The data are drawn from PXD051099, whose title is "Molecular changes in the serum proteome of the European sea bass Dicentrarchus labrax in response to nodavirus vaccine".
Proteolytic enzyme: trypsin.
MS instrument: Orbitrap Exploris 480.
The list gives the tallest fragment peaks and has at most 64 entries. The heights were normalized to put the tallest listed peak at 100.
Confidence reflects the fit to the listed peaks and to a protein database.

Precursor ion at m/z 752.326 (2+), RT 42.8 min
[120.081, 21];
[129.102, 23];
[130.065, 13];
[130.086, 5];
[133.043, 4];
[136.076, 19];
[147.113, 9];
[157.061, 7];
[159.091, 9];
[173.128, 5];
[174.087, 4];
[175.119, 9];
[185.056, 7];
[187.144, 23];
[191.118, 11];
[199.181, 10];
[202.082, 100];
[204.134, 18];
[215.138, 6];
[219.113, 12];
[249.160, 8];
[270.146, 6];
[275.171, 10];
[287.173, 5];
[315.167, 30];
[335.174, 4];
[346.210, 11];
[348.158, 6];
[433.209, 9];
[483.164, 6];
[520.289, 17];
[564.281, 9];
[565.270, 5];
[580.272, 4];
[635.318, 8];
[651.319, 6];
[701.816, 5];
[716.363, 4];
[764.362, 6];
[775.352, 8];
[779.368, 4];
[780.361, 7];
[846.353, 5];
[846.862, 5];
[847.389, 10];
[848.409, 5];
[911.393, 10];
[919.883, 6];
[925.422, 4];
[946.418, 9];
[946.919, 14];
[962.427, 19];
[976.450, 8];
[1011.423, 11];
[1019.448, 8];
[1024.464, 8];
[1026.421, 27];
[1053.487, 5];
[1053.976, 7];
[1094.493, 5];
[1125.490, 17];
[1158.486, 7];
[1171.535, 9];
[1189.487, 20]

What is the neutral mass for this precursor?
The neutral mass is 1502.637 Da, from (m/z − 1.00728) × 2.

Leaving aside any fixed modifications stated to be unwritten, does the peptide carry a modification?
Yes, it bears oxidation on M6.

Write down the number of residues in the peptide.
It contains 14 residues.

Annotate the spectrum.
147.113 [y1], 204.134 [y2], 275.171 [y3], 346.210 [y4], 564.281 [y6], 635.318 [y7], 764.362 [y8], 911.393 [y9], 1026.421 [y10], 1189.487 [y11], 202.082 [b2], 315.167 [b3], 129.102 [y1-18], 130.086 [y1-17], 962.427 [y10-64], 1125.490 [y11-64], 185.056 [b2-17], 174.087 [a2], 287.173 [a3], 136.076 [immonium Y]

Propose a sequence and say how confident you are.
SNLYDM[Oxidation]EASMAAGK
Confidence in the match: 90%
Next best: SNLYDMEASM[Oxidation]AAGK (10%)

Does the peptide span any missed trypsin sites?
None present.

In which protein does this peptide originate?
Vitellogenin domain-containing protein (apobb.1, A0A8C4GX89), residues 1317 to 1330.

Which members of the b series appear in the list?
b2 and b3.